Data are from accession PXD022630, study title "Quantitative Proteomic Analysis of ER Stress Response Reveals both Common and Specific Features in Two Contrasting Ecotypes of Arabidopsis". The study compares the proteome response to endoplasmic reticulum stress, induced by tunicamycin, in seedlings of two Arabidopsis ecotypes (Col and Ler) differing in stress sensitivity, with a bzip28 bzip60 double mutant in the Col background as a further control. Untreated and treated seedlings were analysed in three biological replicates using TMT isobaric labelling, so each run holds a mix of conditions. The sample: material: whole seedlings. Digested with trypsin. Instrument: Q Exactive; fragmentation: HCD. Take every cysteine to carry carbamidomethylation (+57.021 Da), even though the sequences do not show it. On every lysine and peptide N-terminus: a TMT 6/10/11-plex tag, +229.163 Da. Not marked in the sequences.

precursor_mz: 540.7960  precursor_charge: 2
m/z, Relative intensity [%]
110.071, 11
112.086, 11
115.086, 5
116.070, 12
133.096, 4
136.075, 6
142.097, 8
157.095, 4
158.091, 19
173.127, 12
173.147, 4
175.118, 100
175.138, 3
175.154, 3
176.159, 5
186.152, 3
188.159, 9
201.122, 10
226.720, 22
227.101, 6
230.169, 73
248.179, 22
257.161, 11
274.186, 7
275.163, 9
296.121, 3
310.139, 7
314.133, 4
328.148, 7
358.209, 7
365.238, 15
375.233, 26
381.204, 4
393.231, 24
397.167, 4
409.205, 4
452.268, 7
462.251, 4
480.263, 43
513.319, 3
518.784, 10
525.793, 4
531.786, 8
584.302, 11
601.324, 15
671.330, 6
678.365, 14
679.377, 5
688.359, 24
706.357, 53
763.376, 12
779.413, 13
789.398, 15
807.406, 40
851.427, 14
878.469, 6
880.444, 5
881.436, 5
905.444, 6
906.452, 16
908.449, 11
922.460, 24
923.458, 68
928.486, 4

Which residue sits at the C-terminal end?
R (arginine).

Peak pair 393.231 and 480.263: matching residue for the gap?
That is a gap of 87.032, so it matches serine (S) (residue mass 87.032).

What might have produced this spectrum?
YSPETVR
Chance of being right: 99%

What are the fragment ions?
- imm(R-NH3), 112.086
- imm(Y), 136.075
- y1-NH3+, 158.091
- internal-TV-CO, 173.127
- y1+, 175.118
- internal-TV, 201.122
- internal-PE, 227.101
- tag ion, 230.169
- y2-NH3+, 257.161
- y2+, 274.186
- internal-SPE-H2O, 296.121
- internal-PET-H2O, 310.139
- internal-SPE, 314.133
- internal-PET, 328.148
- y3-NH3+, 358.209
- a1+, 365.238
- y3+, 375.233
- b1+, 393.231
- a2+, 452.268
- b2-H2O+, 462.251
- b2+, 480.263
- precursor-H2O++, 531.786
- y5-NH3+, 584.302
- y5+, 601.324
- y6-NH3+, 671.330
- a4+, 678.365
- a4+ M+1, 679.377
- y6+, 688.359
- b4+, 706.357
- a5+, 779.413
- b5-H2O+, 789.398
- b5+, 807.406